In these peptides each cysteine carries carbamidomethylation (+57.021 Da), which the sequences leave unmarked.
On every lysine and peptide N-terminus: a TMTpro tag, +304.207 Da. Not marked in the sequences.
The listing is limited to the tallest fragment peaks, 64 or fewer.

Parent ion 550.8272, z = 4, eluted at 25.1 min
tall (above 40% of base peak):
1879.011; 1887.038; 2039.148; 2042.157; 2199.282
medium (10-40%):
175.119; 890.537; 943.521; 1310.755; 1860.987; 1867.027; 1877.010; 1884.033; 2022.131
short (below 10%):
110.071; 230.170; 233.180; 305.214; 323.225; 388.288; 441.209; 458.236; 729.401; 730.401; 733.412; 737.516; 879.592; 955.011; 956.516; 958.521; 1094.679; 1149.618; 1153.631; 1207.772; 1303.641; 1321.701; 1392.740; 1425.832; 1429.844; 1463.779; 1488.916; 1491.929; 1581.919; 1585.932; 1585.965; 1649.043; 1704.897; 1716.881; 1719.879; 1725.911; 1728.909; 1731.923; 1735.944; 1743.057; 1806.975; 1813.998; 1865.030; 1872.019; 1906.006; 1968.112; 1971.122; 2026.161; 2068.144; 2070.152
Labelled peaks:
- 175.119: y1
- 305.214: whole tag
- 441.209: y4-17
- 458.236: y4
- 737.516: b1
- 879.592: b3
- 890.537: y5
- 1094.679: b5
- 1310.755: b7
- 1321.701: y9
- 1392.740: y10
- 1463.779: y11
- 1743.057: b8
- 2026.161: b11
Interpretation: KAASQTDKPADR, probability 0.90
Monoisotopic mass: 2199.2793 Da
Explained intensity: 16%
Bonds covered: 7 of 11
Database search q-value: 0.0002
Measured neutral mass: 2199.280 Da

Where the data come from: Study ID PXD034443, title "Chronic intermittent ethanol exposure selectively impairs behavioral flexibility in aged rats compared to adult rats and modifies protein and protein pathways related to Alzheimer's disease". Species sampled: Rattus norvegicus. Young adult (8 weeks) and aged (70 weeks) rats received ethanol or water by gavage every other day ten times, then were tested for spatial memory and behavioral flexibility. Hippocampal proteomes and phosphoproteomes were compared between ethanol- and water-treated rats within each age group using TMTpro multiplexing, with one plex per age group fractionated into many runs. Sample details: material: hippocampus; time: aged (70 weeks old at start); tmt mix: ethanol gavage and water gavage rats; fraction: 10. The proteins underwent trypsin digestion. What were the spectra measured on? Q Exactive HF.